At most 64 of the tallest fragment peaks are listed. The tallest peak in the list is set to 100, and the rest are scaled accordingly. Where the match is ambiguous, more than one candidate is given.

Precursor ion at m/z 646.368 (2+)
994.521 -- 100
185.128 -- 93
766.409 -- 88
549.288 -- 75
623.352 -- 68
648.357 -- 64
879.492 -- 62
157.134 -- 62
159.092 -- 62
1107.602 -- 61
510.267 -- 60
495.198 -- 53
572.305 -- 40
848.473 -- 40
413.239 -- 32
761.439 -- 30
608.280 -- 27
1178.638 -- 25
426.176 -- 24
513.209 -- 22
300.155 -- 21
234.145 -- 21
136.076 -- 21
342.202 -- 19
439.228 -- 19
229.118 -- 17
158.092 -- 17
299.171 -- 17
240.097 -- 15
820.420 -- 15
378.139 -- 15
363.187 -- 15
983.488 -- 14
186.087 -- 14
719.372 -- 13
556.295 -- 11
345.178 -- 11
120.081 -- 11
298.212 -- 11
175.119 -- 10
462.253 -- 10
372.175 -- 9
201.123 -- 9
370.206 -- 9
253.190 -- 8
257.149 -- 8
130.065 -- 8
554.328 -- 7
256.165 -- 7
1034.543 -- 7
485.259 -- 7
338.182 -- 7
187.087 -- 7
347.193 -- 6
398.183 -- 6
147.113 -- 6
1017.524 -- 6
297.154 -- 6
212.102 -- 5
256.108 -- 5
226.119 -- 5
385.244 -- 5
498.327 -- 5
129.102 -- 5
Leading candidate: LALDLE(me)IATYR
ID confidence: favoured
Other contenders: LALDIE(me)IATYR (outside chance)
Mass alone cannot separate the I and L versions.
Observed mass: 1290.721 Da
Ion assignments under the best match:
994.521 -- 100 [y8]
185.128 -- 93 [b2]
766.409 -- 88 [y6]
549.288 -- 75 [unknown]
623.352 -- 68 [y5]
648.357 -- 64 [unknown]
879.492 -- 62 [y7]
157.134 -- 62 [a2]
159.092 -- 62 [unknown]
1107.602 -- 61 [y9]
510.267 -- 60 [y4]
495.198 -- 53 [unknown]
572.305 -- 40 [unknown]
848.473 -- 40 [unknown]
413.239 -- 32 [b4]
761.439 -- 30 [unknown]
608.280 -- 27 [unknown]
1178.638 -- 25 [y10]
426.176 -- 24 [unknown]
513.209 -- 22 [unknown]
300.155 -- 21 [internal ALD]
234.145 -- 21 [unknown]
136.076 -- 21 [imm Y]
342.202 -- 19 [internal LDL]
439.228 -- 19 [y3]
229.118 -- 17 [internal LD]
158.092 -- 17 [y1-NH3]
299.171 -- 17 [unknown]
240.097 -- 15 [unknown]
820.420 -- 15 [unknown]
378.139 -- 15 [unknown]
363.187 -- 15 [unknown]
983.488 -- 14 [unknown]
186.087 -- 14 [unknown]
719.372 -- 13 [unknown]
556.295 -- 11 [unknown]
345.178 -- 11 [unknown]
120.081 -- 11 [unknown]
298.212 -- 11 [b3]
175.119 -- 10 [y1]
462.253 -- 10 [unknown]
372.175 -- 9 [internal DLE(me)]
201.123 -- 9 [internal LD-CO]
370.206 -- 9 [unknown]
253.190 -- 8 [unknown]
257.149 -- 8 [internal LE(me)]
130.065 -- 8 [unknown]
554.328 -- 7 [unknown]
256.165 -- 7 [unknown]
1034.543 -- 7 [unknown]
485.259 -- 7 [internal LDLE(me)]
338.182 -- 7 [y2]
187.087 -- 7 [unknown]
347.193 -- 6 [unknown]
398.183 -- 6 [unknown]
147.113 -- 6 [unknown]
1017.524 -- 6 [unknown]
297.154 -- 6 [unknown]
212.102 -- 5 [unknown]
256.108 -- 5 [unknown]
226.119 -- 5 [unknown]
385.244 -- 5 [a4]
498.327 -- 5 [unknown]
129.102 -- 5 [unknown]

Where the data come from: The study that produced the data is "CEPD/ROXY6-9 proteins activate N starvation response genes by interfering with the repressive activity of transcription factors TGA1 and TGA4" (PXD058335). The sample comes from Arabidopsis thaliana. Experimental condition: strain: Col-0; material: root; treatment: biotin 150 µM, 1 h; extract: streptavidin pull-down of biotinylated proteins. Enzyme used for proteolysis: trypsin. Instrument of acquisition: Q Exactive HF. Peaks come from MaxQuant's processed lists, in which most multiply charged fragments are given as 1+.